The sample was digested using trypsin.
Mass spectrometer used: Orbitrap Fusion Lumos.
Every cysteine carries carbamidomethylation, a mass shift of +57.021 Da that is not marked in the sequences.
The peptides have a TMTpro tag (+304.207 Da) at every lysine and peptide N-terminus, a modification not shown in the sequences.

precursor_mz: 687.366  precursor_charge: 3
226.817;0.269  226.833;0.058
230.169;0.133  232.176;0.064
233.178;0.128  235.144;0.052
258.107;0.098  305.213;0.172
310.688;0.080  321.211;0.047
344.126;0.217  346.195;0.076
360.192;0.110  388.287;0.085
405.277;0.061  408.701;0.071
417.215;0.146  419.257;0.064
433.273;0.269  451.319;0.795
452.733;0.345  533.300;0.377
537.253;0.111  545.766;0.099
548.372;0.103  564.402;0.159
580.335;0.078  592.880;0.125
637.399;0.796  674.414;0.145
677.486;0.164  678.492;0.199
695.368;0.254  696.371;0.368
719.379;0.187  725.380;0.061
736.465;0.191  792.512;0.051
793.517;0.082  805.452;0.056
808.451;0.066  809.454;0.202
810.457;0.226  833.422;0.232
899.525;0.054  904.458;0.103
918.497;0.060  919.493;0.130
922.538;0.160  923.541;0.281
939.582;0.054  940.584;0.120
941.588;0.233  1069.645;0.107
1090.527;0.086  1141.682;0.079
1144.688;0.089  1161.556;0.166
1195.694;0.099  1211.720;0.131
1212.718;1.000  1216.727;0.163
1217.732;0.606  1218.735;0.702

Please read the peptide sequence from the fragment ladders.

The precursor ion at m/z 687.366 carries charge 3+, so its neutral mass is 2059.076 Da.

y series, read from the C-terminus, beginning at water plus a proton (19.018):
y1 451.319: +432.301 = K(+304.21)
y2 637.399: +186.080 = W
y3 736.465: +99.066 = V
y4 899.525: +163.060 = Y
What is left from the last y ion to MH+: 1160.56 = a stretch that the mass alone does not identify

b fragments, read from the N-terminus, starting with one proton (1.007):
b1 419.257: +418.250 = N with the terminal +304.21
b2 533.300: +114.043 = N
b3 719.379: +186.079 = W
b4 833.422: +114.043 = N
b5 904.458: +71.036 = A
b? 1090.527: +186.069 = possibly W, or A + D, or E + G
b? 1161.556: +71.029 = A

These singly charged ions give only part of the sequence: NNWNA<186.069>AYVWK.

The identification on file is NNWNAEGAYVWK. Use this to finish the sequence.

- EG: calculated 186.064, observed 186.069
Its calculated mass is 2059.077 Da, and the precursor gives 2059.076.

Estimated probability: 99%
Peak identities: 258.107 is internal AEG, 305.213 is tag ion, 310.688 is y2-NH3^2+, 419.257 is b1, 451.319 is y1, 533.300 is b2, 637.399 is y2, 719.379 is b3, 736.465 is y3, 833.422 is b4, 899.525 is y4, 904.458 is b5, 1090.527 is b7, 1161.556 is b8